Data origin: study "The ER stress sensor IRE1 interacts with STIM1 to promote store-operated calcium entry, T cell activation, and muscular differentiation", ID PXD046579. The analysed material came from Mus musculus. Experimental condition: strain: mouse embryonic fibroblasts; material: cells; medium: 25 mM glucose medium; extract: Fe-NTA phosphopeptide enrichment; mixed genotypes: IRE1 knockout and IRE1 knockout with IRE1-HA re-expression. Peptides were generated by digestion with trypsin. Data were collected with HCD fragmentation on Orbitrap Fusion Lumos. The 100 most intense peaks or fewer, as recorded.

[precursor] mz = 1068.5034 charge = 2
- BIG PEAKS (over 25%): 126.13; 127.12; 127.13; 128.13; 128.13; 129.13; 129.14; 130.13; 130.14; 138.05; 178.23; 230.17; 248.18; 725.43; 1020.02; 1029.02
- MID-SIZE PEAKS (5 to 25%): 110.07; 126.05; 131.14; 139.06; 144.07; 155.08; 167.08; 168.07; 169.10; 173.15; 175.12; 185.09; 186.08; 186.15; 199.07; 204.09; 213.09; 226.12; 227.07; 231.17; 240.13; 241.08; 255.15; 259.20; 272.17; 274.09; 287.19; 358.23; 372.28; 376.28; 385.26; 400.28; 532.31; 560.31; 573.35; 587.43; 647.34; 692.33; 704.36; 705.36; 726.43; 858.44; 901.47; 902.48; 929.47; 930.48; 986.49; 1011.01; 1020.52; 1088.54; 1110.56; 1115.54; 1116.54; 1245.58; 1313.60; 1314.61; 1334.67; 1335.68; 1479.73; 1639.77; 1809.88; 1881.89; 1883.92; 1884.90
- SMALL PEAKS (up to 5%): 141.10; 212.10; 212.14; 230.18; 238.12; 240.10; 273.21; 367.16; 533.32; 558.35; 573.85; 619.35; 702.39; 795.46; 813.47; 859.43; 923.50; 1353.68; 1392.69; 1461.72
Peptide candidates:
1. [+229.1629]-GLC[+57.0215]SGPGAGEES[+79.9663]PAATLPR | 0.99
Mass error: +0.1 ppm | Bonds covered: 13 of 18 | From protein: Membrane-associated progesterone receptor component 2 (Pgrmc2, Q80UU9) | Protein positions: 73-91 | Protein's organism: Mus musculus | Residues whose order the peaks leave open: P6-G7, E11-S12, P13-T16
Assigned peaks:
reporter ion	126.13
reporter ion	127.12
reporter ion	127.13
reporter ion	128.13
reporter ion	128.13
reporter ion	129.13
reporter ion	129.14
reporter ion	130.13
reporter ion	130.14
reporter ion	131.14
y1	175.12
GPG internal	212.10
PGA internal	226.12
intact tag	230.17
intact tag iso1	231.17
PAA internal	240.13
y2-NH3	255.15
a1	259.20
y2	272.17
b1	287.19
a2	372.28
y3	385.26
b2	400.28
a3	532.31
a3 iso1	533.32
b3	560.31
a4	619.35
b4	647.34
b5	704.36
b5 iso1	705.36
y7	725.43
y7 iso1	726.43
b7	858.44
b7 iso1	859.43
a8	901.47
a8 iso1	902.48
y9-H3PO4	923.50
b8	929.47
b8 iso1	930.48
b9	986.49
b10	1115.54
b10 iso1	1116.54
b12-H3PO4	1313.60
y14-H3PO4	1334.67
y14-H3PO4 iso1	1335.68